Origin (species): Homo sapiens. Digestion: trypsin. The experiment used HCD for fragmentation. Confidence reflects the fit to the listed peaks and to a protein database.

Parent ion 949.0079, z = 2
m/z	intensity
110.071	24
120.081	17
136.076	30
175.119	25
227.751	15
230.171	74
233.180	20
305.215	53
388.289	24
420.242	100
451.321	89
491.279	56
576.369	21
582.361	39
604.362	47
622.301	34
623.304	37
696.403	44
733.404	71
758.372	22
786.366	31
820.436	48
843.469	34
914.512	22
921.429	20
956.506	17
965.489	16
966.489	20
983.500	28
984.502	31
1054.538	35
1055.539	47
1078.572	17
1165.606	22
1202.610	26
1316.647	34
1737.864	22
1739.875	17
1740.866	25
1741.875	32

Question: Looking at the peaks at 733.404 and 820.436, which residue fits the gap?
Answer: The step is 87.032; serine (S) has residue mass 87.032 and matches it.

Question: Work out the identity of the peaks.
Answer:
420.24  b1
451.32  y1
733.40  b4
491.28  b2
305.22  cleaved tag
820.44  b5
604.36  b3
696.40  y3
582.36  y2
1054.54  b7
843.47  y4
984.50  b6+i
136.08  imm(Y)
983.50  b6
914.51  y5
576.37  a3
120.08  imm(F)
965.49  b6-H2O

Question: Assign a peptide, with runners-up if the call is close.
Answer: [TMTpro]-N[Deamidated]ALESYAFNMK[TMTpro] (0.99)

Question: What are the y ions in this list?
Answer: y1, y2, y3, y4 and y5.

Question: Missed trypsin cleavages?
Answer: Missed cleavages: none.

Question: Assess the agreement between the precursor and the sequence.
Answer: The error is +3.4 ppm relative to the theoretical m/z of 949.0047.

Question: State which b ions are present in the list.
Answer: b1, b2, b3, b4, b5, b6 and b7.